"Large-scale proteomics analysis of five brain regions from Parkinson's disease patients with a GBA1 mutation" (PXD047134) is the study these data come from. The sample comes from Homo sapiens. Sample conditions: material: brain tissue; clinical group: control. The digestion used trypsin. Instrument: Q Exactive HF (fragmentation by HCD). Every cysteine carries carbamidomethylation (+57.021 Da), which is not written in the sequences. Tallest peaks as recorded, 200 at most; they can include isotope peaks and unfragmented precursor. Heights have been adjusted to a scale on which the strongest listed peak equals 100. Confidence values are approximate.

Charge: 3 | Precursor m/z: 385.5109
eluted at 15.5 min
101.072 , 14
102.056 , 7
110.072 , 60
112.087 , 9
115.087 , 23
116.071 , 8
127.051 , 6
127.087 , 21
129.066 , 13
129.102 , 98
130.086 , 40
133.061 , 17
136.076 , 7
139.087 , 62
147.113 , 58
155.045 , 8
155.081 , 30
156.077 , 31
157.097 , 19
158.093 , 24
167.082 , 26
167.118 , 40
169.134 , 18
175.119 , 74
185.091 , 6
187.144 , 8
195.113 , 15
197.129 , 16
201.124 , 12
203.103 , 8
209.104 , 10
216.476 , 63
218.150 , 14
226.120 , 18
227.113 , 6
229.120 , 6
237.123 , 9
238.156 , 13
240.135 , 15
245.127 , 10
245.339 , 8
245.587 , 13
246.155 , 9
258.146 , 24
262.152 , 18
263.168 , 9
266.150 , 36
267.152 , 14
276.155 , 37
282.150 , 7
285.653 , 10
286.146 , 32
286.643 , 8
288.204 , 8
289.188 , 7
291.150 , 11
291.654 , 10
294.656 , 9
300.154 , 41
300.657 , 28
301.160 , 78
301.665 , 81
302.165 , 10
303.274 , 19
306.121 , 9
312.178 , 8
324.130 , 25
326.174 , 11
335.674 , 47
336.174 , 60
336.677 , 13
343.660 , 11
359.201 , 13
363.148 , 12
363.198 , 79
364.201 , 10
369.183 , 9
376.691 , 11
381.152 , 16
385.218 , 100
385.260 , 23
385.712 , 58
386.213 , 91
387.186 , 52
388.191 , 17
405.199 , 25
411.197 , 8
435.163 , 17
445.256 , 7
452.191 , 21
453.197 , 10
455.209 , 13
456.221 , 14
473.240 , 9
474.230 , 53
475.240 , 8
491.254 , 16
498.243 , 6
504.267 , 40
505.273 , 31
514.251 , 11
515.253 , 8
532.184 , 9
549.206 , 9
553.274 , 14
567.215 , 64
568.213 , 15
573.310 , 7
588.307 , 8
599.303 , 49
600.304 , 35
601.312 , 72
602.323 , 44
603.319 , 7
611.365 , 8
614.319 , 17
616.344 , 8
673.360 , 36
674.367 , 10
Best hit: DQHADPQTSR - 99%
PTMs: none | Elemental formula: C45H71N17O19 | Monoisotopic mass: 1153.5112 Da | Error: -0.3 ppm | Protein: RasGAP-activating-like protein 1 (RASAL1, O95294) | Observed mass: 1153.511 Da | Stretches of unproven order: D1-Q2
Fragment matches: imm Q at 101.072; imm H at 110.072; imm R-NH3 at 112.087; y1-NH3 at 158.093; y1 at 175.119; y4-H2O^2 at 237.123; y2-NH3 at 245.127; y2 at 262.152; y5-H2O^2 at 285.653; y5-NH3^2 at 286.146; y5^2 at 294.656; b6-NH3^2 at 324.130; y6-NH3^2 at 343.660; b3-H2O at 363.148; y3 at 363.198; y3 isotope at 364.201; b3 at 381.152; b4-NH3 at 435.163; b4 at 452.191; b4 isotope at 453.197; y8^2 at 456.221; y4-H2O at 473.240; y4-NH3 at 474.230; y4 at 491.254; b5-H2O at 549.206; b5 at 567.215; b5 isotope at 568.213; y5 at 588.307